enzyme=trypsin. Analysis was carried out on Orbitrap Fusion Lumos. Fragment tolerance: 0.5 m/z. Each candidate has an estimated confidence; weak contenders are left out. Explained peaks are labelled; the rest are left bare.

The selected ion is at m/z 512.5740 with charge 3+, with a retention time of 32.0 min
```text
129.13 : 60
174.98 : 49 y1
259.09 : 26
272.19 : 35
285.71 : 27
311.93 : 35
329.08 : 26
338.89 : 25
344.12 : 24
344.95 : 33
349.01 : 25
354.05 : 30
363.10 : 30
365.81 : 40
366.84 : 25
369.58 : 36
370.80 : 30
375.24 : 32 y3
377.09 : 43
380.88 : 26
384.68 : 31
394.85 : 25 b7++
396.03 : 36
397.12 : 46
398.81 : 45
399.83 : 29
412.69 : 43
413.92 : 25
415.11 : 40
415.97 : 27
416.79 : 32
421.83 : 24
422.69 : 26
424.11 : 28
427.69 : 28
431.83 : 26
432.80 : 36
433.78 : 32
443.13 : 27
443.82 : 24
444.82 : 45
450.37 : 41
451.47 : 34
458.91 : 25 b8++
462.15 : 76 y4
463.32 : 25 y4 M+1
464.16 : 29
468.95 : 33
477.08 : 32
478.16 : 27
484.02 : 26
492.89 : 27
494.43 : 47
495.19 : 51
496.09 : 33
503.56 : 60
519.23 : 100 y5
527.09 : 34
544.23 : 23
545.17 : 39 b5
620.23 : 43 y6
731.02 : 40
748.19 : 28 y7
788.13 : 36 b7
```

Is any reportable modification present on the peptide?
No, nothing to report.

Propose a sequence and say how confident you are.
RDEGSQDQTGSLSR, 0.99

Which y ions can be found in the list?
y1, y3, y4, y5, y6 and y7.

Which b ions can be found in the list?
b5, b7 and b8.

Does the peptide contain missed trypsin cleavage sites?
Number missed: 1, directly after R1.